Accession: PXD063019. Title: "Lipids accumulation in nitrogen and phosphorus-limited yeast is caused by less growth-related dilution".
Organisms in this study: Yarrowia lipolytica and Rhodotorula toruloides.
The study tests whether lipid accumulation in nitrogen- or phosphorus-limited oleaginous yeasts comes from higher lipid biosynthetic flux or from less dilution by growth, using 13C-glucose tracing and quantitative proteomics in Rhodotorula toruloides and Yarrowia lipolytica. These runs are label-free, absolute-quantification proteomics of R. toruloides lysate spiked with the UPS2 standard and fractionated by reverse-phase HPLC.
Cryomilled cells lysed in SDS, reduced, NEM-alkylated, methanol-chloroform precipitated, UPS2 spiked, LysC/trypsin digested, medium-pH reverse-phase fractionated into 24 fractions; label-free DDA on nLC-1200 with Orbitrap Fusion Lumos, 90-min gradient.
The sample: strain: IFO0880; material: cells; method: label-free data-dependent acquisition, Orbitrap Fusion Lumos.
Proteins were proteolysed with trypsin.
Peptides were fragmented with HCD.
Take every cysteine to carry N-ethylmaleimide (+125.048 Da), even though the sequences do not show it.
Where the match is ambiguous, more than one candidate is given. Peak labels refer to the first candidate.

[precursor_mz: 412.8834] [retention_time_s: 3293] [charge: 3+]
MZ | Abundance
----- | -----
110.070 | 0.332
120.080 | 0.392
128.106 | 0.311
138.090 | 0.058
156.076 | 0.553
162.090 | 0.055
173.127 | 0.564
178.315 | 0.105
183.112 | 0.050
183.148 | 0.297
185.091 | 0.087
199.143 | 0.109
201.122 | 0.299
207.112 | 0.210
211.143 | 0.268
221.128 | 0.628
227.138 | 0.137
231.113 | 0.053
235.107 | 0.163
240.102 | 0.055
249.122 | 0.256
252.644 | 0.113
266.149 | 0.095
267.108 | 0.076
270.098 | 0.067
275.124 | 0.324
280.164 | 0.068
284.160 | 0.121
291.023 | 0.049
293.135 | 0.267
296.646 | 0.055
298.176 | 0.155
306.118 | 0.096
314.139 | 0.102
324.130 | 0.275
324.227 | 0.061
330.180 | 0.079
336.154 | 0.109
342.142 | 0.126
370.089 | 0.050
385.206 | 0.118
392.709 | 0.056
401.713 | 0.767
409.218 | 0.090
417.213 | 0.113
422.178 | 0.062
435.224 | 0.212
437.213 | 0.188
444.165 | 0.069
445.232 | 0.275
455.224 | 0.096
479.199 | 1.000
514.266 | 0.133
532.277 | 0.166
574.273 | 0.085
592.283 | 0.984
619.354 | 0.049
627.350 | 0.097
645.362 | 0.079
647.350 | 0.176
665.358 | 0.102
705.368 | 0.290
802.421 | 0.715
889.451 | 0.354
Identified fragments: 156.076 -> y1+ +H, 293.135 -> y2+ +H, 422.178 -> y3+ +E, 479.199 -> y4+ +G, 240.102 -> y4++, 592.283 -> y5+ +L, 296.646 -> y5++, 705.368 -> y6+ +L, 802.421 -> y7+ +P, 401.713 -> y7++, 889.451 -> y8+ +S, 445.232 -> y8++, 201.122 -> b2+ +VT, 435.224 -> b4+ +FS, 532.277 -> b5+ +P, 645.362 -> b6+ +L, 275.124 -> y2-H2O+, 574.273 -> y5-H2O+, 392.709 -> y7-H2O++, 183.112 -> b2-H2O+, 330.180 -> b3-H2O+, 417.213 -> b4-H2O+, 514.266 -> b5-H2O+, 627.350 -> b6-H2O+, 173.127 -> a2+, 183.148 -> int PL-CO, 185.091 -> int SP, 207.112 -> int FS-CO, 211.143 -> int PL, 221.128 -> int TF-CO, 231.113 -> int TF-H2O, 235.107 -> int FS, 249.122 -> int TF, 267.108 -> int EH, 280.164 -> int SPL-H2O, 298.176 -> int SPL, 306.118 -> int GEH-H2O, 324.130 -> int GEH, 324.227 -> int PLL, 336.154 -> int TFS, 437.213 -> int LGEH, 647.350 -> int PLLGEH, 110.070 -> Imm-H, 120.080 -> Imm-F
Putative peptide: VTFSPLLGEHH
Conf.: firm
Mods: none | Chemical formula: C57H85N15O16 | Mass error: -1.2 ppm | Bonds covered: 9 of 10 | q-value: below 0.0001 | Cleavage: one end was not made by the enzyme | Stretches of unproven order: V1-T2